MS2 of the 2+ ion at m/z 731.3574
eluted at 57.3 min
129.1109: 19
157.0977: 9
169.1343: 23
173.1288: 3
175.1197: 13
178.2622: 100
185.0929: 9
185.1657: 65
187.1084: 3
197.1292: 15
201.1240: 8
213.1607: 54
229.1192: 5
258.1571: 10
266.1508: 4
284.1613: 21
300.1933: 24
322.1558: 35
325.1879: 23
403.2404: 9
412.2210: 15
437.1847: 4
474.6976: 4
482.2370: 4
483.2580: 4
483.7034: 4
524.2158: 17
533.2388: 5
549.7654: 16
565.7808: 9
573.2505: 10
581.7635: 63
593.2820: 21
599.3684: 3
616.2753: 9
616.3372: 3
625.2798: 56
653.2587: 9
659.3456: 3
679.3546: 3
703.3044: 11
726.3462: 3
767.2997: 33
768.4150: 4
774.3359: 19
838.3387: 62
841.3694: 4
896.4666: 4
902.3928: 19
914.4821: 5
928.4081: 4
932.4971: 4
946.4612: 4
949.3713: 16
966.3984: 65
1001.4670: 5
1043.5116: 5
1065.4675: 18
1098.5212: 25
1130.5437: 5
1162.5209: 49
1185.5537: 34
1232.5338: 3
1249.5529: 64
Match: IVSPVQANESDM[+15.9949]R
Confidence: confident
Alternative assignments: none
Calculated monoisotopic mass: 1460.6929 Da
Mass error: +5.0 ppm
Explained intensity: 80%
Measured neutral mass: 1460.700 Da
Residues whose order the peaks leave open: I1-V2
Labelled peaks:
157.0977 internal SP-CO
169.1343 internal PV-CO
175.1197 y1
185.0929 internal SP
185.1657 a2
187.1084 internal VS
197.1292 internal PV
213.1607 b2
258.1571 y2-CH4SO
266.1508 internal VSP-H2O
284.1613 internal VSP
300.1933 b3
322.1558 y2
325.1879 internal PVQ
412.2210 internal SPVQ
437.1847 y3
474.6976 y8-H2O²⁺
483.7034 y8²⁺
524.2158 y4
533.2388 y9²⁺
549.7654 y10-CH4SO²⁺
573.2505 y10-NH3²⁺
581.7635 y10²⁺
593.2820 y11-CH4SO²⁺
616.2753 y11-H2O²⁺
625.2798 y11²⁺
653.2587 y5
703.3044 y6-CH4SO
767.2997 y6
774.3359 y7-CH4SO
838.3387 y7
949.3713 y8-NH3
966.3984 y8
1001.4670 y9-CH4SO
1065.4675 y9
1098.5212 y10-CH4SO
1162.5209 y10
1185.5537 y11-CH4SO
1232.5338 y11-NH3
1249.5529 y11

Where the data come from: Derived from Rhizobium etli CFN 42. Conditions of this sample: strain: CFN42; material: bacteroids from root nodules; setting: symbiosis with Phaseolus vulgaris; time: 18 days post-inoculation. Digestion protease: trypsin. The measurements used LTQ as the mass spectrometer and HCD for fragmentation.